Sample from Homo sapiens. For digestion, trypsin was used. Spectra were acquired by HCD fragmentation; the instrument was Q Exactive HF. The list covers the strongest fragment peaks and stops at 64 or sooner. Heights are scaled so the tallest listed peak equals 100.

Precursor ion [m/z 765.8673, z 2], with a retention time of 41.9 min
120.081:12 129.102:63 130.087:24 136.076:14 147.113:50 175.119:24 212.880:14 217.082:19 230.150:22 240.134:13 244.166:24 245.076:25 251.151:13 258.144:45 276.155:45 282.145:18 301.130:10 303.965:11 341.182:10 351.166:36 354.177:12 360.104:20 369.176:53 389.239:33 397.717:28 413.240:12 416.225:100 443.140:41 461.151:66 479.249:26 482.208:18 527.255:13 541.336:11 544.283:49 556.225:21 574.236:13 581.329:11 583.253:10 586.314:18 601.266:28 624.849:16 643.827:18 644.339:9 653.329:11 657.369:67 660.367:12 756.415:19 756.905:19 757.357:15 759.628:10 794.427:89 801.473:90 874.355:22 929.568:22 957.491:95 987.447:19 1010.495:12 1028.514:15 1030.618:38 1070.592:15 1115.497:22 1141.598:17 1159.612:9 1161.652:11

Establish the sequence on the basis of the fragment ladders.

Precursor m/z 765.8673 at 2+ works out to 1529.720 Da neutral mass.

The y ions, taken from the C-terminus, build up from water plus a proton (19.018):
y1 175.119: +156.101 = R
y(n) 416.225: +241.106 = a gap, not read here
y(n) 544.283: +128.058 = Q
y(n) 657.369: +113.086 = L/I
y(n) 794.427: +137.058 = H
y(n) 957.491: +163.064 = Y
Beyond the last y ion, up to the whole peptide (MH+): 573.24 = a gap, not read here

Beginning at a proton (1.007), read the b ions from the N-terminus:
b2 245.076: +244.069 = a gap (could be D + E, or M(+15.99) + P, in either order)
b3 360.104: +115.028 = D
b4 461.151: +101.047 = T
b5 574.236: +113.085 = L/I
b7 874.355: +300.119 = a gap (could be H + Y, or N + W, in either order)
b8 987.447: +113.092 = L/I
b9 1115.497: +128.050 = Q

Together the steps give [244.069]DTLYHLQ[241.106]R, with each open stretch written as its mass. Mass does not tell L from I, so L stands for either.

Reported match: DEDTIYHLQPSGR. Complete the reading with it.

- DE: calculated 244.070, observed 244.069
- PSG: calculated 241.106, observed 241.106
Calculated mass 1529.711 Da; observed 1529.720 Da.

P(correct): 99%
Peaks accounted for:
ion	m/z
y4	416.225
y8	957.491
y7	794.427
y6	657.369
b4	461.151
y5	544.283
b4-H2O	443.140
y7^2	397.717
y8^2	479.249
b2	245.076
y1	175.119
b7	874.355
b9	1115.497
b5-H2O	556.225
b3	360.104
b8	987.447
a2	217.082
y10^2	586.314
y11^2	643.827
imm. Y	136.076
HL internal	251.151
y5-NH3	527.255
b5	574.236
YH internal	301.130